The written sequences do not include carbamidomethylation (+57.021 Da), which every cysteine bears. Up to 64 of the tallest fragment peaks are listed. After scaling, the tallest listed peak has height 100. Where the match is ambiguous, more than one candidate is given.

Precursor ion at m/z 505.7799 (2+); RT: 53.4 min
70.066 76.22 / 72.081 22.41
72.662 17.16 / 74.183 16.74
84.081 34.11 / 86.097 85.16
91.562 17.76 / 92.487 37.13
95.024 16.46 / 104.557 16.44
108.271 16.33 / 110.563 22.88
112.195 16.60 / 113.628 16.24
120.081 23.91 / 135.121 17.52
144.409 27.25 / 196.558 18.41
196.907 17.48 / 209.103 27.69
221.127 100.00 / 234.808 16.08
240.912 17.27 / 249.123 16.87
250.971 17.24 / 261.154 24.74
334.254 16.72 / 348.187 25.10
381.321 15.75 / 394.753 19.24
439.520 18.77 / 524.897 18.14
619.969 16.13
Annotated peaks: 84.081 = immonium K-17, 86.097 = immonium L/I, 120.081 = immonium F, 221.127 = a2, 249.123 = b2, 261.154 = y2, 348.187 = y3
Ranked matches:
1. TFITSISNK [probable]
Modified residues: none
Formula: C45H75N11O15
Error: +0.8 ppm
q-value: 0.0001
From protein: Dihydropyrimidine dehydrogenase [NADP(+)] (DPYD, A0A671UTQ1)
Measured neutral mass: 1009.545 Da

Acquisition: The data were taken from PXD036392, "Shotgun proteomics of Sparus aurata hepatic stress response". Source species: Sparus aurata. Recorded for this sample: material: liver; trial: net handling; time: 45 days. Protein digestion was performed with trypsin. For these measurements the instrument was Q Exactive.